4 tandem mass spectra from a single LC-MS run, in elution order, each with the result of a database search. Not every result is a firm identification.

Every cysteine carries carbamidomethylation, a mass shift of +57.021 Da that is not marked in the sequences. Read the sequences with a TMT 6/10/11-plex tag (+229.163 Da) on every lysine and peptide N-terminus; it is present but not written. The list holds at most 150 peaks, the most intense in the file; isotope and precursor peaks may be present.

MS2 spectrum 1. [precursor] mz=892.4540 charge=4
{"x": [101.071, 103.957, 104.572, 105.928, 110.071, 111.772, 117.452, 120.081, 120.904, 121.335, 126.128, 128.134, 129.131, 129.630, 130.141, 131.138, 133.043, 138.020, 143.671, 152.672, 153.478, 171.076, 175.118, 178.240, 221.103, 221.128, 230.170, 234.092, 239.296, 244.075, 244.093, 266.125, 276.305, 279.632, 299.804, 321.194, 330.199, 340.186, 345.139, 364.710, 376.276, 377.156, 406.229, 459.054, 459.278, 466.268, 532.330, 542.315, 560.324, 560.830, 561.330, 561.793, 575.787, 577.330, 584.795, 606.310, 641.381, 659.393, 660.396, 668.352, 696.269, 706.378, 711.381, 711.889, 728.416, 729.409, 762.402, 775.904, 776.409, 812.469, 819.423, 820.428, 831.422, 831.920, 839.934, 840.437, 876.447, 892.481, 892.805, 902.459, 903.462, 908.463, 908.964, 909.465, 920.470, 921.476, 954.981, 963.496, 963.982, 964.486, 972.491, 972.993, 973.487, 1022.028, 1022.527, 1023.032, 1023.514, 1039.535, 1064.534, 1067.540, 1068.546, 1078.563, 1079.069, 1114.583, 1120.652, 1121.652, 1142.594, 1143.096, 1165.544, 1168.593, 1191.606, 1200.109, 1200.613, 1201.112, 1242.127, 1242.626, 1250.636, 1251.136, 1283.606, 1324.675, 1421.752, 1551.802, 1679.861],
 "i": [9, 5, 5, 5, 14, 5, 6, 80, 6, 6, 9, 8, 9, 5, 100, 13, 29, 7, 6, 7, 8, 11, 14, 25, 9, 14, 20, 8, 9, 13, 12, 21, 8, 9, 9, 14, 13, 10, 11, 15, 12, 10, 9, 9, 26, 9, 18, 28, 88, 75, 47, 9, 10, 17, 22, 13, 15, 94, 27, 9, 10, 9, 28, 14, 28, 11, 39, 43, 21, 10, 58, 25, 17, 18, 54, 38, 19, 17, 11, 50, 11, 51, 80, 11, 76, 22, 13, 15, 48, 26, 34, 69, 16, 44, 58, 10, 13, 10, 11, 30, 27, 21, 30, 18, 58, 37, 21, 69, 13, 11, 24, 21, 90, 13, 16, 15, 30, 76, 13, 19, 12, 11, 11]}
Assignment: TQTVCTFTN[+0.9840]GALVQHQEWDGKESTITR
Reliability: 90%
Backbone bonds with an ion: 19 of 26
Observed mass: 3565.787 Da
Interpreted peaks:
175.118 y1 +R
577.330 y5
706.378 y6 +E
1120.652 y8 +GK
1421.752 y10 +WD
711.381 y10++
775.904 y11++ +E
839.934 y12++ +Q
908.463 y13++ +H
972.491 y14++ +Q
1022.028 y15++ +V
1078.563 y16++ +L
1142.594 y18++ +GA
1200.109 y19++ +N[+0.9840]
1250.636 y20++ +T
459.278 b2 +TQ
560.324 b3 +T
659.393 b4 +V
819.423 b5 +C
920.470 b6 +T
1067.540 b7 +F
1168.593 b8 +T
1283.606 b9 +N[+0.9840]
831.422 y12-NH3++
963.496 y14-H2O++
963.982 y14-NH3++
1191.606 y19-NH3++
1242.127 y20-NH3++
542.315 b3-H2O
641.381 b4-H2O
902.459 b6-H2O
532.330 a3
892.481 a6
244.093 int N[+0.9840]GA
266.125 int QH
345.139 int TN[+0.9840]GA
101.071 imm. Q
110.071 imm. H
120.081 imm. F
133.043 imm. C(cam)
230.170 whole tag
126.128 reporter
128.134 reporter
129.131 reporter
130.141 reporter
131.138 reporter
561.330 b3 13C
660.396 b4 13C
711.889 y10++ 13C
776.409 y11++ 13C
820.428 b5 13C
831.920 y12-NH3++ 13C
840.437 y12++ 13C
903.462 b6-H2O 13C
908.964 y13++ 13C
909.465 y13++ 13C2
921.476 b6 13C
964.486 y14-NH3++ 13C
972.993 y14++ 13C
973.487 y14++ 13C2
1022.527 y15++ 13C
1023.032 y15++ 13C2
1068.546 b7 13C
1079.069 y16++ 13C
1121.652 y8 13C
1242.626 y20-NH3++ 13C
1251.136 y20++ 13C

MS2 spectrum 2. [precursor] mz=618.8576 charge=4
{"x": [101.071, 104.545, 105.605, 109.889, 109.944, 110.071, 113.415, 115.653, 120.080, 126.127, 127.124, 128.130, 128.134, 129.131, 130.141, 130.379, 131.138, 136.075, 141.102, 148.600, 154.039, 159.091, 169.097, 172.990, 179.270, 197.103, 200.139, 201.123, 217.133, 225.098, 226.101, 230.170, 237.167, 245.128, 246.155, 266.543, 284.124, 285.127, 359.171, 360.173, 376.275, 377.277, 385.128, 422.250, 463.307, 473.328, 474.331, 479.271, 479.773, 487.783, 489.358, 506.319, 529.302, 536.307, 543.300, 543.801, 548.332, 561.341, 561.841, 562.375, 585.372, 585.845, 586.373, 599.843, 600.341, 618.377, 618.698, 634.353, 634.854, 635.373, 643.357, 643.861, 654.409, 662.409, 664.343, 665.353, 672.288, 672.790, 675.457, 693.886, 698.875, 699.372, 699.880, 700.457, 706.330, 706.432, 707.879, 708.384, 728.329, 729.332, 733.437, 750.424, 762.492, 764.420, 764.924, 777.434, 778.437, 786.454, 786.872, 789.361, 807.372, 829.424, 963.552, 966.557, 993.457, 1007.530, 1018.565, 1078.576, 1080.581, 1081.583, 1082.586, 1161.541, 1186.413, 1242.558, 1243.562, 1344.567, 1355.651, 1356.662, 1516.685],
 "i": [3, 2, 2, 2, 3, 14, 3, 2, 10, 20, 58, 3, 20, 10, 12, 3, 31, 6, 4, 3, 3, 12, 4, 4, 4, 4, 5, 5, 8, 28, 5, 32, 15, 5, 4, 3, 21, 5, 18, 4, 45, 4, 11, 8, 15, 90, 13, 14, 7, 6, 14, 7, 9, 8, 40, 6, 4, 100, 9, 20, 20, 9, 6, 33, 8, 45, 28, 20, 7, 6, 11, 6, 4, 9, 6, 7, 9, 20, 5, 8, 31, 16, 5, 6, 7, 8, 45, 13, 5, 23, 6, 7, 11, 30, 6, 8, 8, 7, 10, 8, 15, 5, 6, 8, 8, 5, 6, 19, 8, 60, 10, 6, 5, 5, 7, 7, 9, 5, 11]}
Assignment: LYLSHNQLSEIPFNLPK at M+1
Reliability: 99%
Backbone bonds with an ion: 12 of 16
Observed mass: 2471.401 Da (M+1 peak)
Interpreted peaks:
376.275 y1 +K
473.328 y2 +P
237.167 y2++
700.457 y4 +NL
506.319 b2 +LY
706.432 b4 +LS
422.250 b5++ +H
479.271 b6++ +N
543.300 b7++ +Q
599.843 b8++ +L
643.357 b9++ +S
707.879 b10++ +E
764.420 b11++ +I
634.353 b9-H2O++
698.875 b10-H2O++
359.171 int PFN
101.071 imm. Q
110.071 imm. H
120.080 imm. F
136.075 imm. Y
230.170 whole tag
126.127 reporter
127.124 reporter
128.130 reporter
128.134 reporter
129.131 reporter
130.141 reporter
131.138 reporter
360.173 int PFN 13C
377.277 y1 13C
474.331 y2 13C
479.773 b6++ 13C
543.801 b7++ 13C
600.341 b8++ 13C
634.854 b9-H2O++ 13C
643.861 b9++ 13C
699.372 b10-H2O++ 13C
699.880 b10-H2O++ 13C2
708.384 b10++ 13C
764.924 b11++ 13C

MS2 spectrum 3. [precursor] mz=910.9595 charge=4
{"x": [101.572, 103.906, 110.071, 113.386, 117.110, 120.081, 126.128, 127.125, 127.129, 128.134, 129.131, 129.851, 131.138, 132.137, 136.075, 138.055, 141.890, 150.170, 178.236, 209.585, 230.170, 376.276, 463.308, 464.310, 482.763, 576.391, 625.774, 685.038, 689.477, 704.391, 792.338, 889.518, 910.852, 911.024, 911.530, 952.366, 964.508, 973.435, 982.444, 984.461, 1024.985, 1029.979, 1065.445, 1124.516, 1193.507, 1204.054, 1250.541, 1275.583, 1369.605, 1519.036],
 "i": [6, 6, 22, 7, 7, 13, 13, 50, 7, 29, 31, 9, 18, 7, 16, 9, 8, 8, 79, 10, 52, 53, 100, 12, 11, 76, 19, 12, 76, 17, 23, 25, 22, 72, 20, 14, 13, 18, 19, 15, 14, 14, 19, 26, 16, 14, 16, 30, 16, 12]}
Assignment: AESCDCLQGFQLTHSLGGGTGSGMGTLLISK
Reliability: 90%
Backbone bonds with an ion: 13 of 30
Observed mass: 3639.809 Da
Interpreted peaks:
376.276 y1 +K
463.308 y2 +S
576.391 y3 +I
689.477 y4 +L
792.338 b5
952.366 b6 +C
1065.445 b7 +L
1193.507 b8 +Q
1250.541 b9 +G
982.444 b15++
1124.516 b19++
1275.583 b23++
1369.605 b25++ +MG
973.435 b15-H2O++
1029.979 b16-H2O++
110.071 imm. H
120.081 imm. F
230.170 whole tag
126.128 reporter
127.125 reporter
127.129 reporter
128.134 reporter
129.131 reporter
131.138 reporter
464.310 y2 13C

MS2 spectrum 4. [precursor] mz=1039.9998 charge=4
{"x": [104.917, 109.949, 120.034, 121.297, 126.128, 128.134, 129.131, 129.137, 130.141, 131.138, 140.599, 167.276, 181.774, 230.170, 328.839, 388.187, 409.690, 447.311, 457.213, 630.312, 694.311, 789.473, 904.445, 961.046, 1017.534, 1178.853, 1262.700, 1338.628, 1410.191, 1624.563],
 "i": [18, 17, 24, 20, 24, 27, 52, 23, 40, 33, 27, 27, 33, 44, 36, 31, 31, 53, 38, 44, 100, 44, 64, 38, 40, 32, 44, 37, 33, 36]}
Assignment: M[+15.9949]GEMPLMDSILCDGLTDAFHNYHMGITAENVAK at M+1
Reliability: 35%
Other contenders: MGEM[+15.9949]PLMDSILCDGLTDAFHNYHMGITAENVAK at M+1 (25%)
The site of the modification is ambiguous.
Observed mass: 4155.970 Da (M+1 peak)
Interpreted peaks for the first candidate:
447.311 y2 +AK
789.473 y5 +ENV
1262.700 y10
694.311 b4
904.445 b6 +PL
1338.628 y22-NH3++
630.312 b4-CH4SO
457.213 int PLMD
230.170 whole tag
126.128 reporter
128.134 reporter
129.131 reporter
129.137 reporter
130.141 reporter
131.138 reporter

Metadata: Taxon: Felis catus. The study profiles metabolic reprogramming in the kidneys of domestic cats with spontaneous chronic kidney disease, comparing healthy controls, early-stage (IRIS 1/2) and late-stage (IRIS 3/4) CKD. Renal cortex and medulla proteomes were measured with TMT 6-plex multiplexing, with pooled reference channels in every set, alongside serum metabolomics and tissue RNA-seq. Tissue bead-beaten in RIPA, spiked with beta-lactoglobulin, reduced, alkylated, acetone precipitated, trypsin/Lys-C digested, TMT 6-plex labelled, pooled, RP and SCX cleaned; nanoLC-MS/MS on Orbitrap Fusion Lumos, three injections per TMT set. Recorded for this sample: material: kidney medulla. Digestion protease: trypsin. Source instrument: Orbitrap Fusion Lumos.